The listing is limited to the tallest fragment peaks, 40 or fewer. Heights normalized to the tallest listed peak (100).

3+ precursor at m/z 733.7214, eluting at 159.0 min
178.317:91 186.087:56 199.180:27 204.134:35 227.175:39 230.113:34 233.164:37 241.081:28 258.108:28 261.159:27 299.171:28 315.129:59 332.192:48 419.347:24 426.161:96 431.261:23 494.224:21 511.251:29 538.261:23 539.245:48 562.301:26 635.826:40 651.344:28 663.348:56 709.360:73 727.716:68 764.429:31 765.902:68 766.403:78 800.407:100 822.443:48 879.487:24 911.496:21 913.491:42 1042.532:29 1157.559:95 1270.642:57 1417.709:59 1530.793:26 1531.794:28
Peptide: QEGQIILFIDELHTMVGAGK (very high)
Explained intensity: 90%
Cleavages seen: 15 of 19
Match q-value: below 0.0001
Fragment matches:
186.087 → int(GQ)
199.180 → int(II-28)
204.134 → y2
227.175 → int(II)
230.113 → a2
233.164 → int(LF-28)
241.081 → b2-17
258.108 → b2
261.159 → int(LF)
299.171 → int(GQI)
315.129 → b3
332.192 → y4
426.161 → b4-17
431.261 → y5
538.261 → b5-18
539.245 → b5-17
562.301 → y6
635.826 → y12(2+)
651.344 → b6-18
663.348 → y7
709.360 → y13(2+)
727.716 → precursor-18(3+)
764.429 → b7-18
765.902 → y14(2+)
766.403 → y14(2+) isotope
800.407 → y8
822.443 → y15(2+)
911.496 → b8-18
913.491 → y9
1042.532 → y10
1157.559 → y11
1270.642 → y12
1417.709 → y13
1530.793 → y14
1531.794 → y14 isotope

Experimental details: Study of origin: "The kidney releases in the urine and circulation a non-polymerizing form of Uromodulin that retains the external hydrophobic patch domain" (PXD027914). Immunoprecipitation with anti-THP+EHP antibody; urea denaturation, TCEP reduction, chloroacetamide alkylation, PNGase F deglycosylation, trypsin/LysC or chymotrypsin digestion, C18 cleanup; Orbitrap Fusion Lumos (CID or EThcD) or Exploris 480 with FAIMS. Proteins were proteolysed with trypsin. Ions fragmented via HCD.